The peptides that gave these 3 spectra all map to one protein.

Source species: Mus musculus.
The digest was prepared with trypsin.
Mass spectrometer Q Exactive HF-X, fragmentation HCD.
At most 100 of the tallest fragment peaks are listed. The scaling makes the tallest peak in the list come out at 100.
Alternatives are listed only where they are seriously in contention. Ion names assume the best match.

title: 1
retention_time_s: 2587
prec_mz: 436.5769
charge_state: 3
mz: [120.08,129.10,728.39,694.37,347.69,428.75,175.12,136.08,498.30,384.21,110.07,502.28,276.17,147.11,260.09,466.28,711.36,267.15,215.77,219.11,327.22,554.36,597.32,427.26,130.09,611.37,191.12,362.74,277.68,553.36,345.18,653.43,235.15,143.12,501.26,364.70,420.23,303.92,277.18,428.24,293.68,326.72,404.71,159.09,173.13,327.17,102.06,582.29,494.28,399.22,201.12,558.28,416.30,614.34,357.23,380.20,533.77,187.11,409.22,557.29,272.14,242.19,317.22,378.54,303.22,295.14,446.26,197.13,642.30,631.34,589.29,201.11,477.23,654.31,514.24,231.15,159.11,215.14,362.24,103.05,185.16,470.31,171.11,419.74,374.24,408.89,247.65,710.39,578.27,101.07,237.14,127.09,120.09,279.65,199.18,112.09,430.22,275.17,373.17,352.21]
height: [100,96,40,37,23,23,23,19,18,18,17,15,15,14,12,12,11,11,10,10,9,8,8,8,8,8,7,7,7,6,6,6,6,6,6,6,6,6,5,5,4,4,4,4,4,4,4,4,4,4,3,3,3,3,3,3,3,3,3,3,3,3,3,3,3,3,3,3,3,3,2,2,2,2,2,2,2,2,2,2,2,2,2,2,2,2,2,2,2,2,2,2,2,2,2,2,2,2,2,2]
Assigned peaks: {"immonium R-NH3": 112.09, "immonium Y": 136.08, "y1": 175.12, "b2": 242.19, "y2": 303.22, "y5 2+": 347.69, "y3": 466.28, "b5": 501.26, "y9 2+": 533.77, "y4": 597.32, "b6": 614.34, "y5": 694.37}
Best candidate: LKSDGIPMYKR, probability 99%

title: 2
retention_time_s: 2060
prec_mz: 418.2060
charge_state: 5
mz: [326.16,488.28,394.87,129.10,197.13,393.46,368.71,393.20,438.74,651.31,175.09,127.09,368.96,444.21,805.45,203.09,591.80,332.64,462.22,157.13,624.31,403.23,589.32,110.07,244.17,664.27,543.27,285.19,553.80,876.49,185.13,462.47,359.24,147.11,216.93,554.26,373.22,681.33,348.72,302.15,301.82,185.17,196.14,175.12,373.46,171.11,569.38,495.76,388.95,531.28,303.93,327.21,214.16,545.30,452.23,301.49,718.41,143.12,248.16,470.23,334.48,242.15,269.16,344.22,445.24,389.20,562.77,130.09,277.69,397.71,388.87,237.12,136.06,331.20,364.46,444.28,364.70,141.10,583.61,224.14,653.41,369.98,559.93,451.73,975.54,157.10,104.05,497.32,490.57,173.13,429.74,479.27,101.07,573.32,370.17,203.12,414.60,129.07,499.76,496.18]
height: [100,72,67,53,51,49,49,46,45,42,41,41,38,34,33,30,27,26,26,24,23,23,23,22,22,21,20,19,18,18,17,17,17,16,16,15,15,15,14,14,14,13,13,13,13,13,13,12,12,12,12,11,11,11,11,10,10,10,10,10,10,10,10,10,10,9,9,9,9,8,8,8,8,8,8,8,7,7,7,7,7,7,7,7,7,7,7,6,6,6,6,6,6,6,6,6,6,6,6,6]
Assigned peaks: {"a1": 101.07, "immonium H": 110.07, "y1-H2O": 129.10, "y1-NH3": 130.09, "y1": 147.11, "y3-H2O 2+": 157.10, "a2": 214.16, "b2-H2O": 224.14, "b2": 242.15, "y2": 244.17, "y3": 331.20, "y16 5+": 369.98, "y10 3+": 394.87, "precursor-H2O 5+": 414.60, "b8-H2O 2+": 444.21, "y4": 444.28, "y8 2+": 499.76, "y9 2+": 543.27, "y14 3+": 559.93, "y5": 573.32, "y15 3+": 583.61, "y10 2+": 591.80}
Best candidate: QLPAHDQDPSKC(+57.02)HELSPK, probability 99%

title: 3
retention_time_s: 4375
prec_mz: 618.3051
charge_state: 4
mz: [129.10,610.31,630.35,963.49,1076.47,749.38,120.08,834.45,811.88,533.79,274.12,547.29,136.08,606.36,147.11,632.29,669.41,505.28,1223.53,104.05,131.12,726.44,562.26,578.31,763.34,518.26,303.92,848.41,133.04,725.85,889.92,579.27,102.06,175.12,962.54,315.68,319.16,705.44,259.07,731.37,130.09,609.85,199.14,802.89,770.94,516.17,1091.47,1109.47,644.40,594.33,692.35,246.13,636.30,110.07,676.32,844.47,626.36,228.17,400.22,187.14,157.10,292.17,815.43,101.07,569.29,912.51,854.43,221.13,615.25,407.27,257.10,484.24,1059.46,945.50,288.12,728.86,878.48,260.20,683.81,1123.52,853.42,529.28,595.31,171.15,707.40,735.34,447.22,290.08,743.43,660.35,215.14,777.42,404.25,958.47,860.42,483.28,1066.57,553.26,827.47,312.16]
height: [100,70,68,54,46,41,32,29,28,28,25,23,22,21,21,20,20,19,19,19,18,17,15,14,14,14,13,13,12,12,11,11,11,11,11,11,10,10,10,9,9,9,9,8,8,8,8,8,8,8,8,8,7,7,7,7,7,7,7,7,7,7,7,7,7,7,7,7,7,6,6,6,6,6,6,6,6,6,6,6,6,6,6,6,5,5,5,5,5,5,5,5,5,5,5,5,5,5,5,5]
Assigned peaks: {"immonium Q": 101.07, "immonium E": 102.06, "immonium M": 104.05, "immonium F": 120.08, "y1-H2O": 129.10, "y1-NH3": 130.09, "immonium Y": 136.08, "y1": 147.11, "internal-SEA": 288.12, "b2": 292.17, "y3": 319.16, "internal-GDVK": 400.22, "y4": 447.22, "y13 3+": 484.24, "y5": 518.26, "b5-NH3": 562.26, "b5": 579.27, "y6": 632.29, "y12 2+": 676.32, "b6": 692.35, "y13 2+": 725.85, "b7-H2O": 731.37, "b7": 749.38, "y7": 763.34, "y15 2+": 811.88, "b16 2+": 854.43, "y17 2+": 889.92, "y10": 1076.47, "y11": 1223.53}
Best candidate: YKSEALGVGDVKFPSEMNAQGDK, probability 99%

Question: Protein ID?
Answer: Testin (Tes, P47226).

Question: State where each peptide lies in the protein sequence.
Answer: LKSDGIPMYKR (84-94), QLPAHDQDPSKCHELSPK (158-175), YKSEALGVGDVKFPSEMNAQGDK (187-209).

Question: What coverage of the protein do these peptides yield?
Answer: 52 of the 423 residues, or 12%.